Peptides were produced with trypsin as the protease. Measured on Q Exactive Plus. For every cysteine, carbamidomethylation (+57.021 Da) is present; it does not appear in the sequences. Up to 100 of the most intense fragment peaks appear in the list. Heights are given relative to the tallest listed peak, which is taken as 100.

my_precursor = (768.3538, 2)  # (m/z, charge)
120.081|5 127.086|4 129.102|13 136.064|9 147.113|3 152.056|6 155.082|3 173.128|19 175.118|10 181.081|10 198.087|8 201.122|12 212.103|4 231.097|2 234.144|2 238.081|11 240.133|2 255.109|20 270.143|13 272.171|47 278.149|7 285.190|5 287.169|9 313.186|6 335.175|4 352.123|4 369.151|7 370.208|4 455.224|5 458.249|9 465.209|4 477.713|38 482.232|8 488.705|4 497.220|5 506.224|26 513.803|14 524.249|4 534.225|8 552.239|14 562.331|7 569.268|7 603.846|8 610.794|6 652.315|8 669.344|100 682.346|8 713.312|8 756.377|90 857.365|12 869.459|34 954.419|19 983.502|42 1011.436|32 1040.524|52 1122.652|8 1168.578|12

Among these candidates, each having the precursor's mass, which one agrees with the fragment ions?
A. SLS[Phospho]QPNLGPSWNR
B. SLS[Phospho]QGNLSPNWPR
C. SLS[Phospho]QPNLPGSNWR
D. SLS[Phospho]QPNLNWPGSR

Candidate B. b and y ions that find a matching peak: 4 for A, 10 for B, 4 for C and 4 for D.

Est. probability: 90%
Alternative assignments: S[Phospho]LSQGNLSPNWPR (5%)
Interpreted peaks (top candidate): {"669.344": "y5", "756.377": "y6", "1040.524": "y9", "272.171": "y2", "983.502": "y8", "869.459": "y7", "173.128": "a2", "270.143": "b3-H3PO4", "1168.578": "y10", "201.122": "b2", "175.118": "y1", "458.249": "y3", "682.346": "b7-H3PO4", "652.315": "y5-NH3", "569.268": "b6-H3PO4", "455.224": "b5-H3PO4", "212.103": "internal PN"}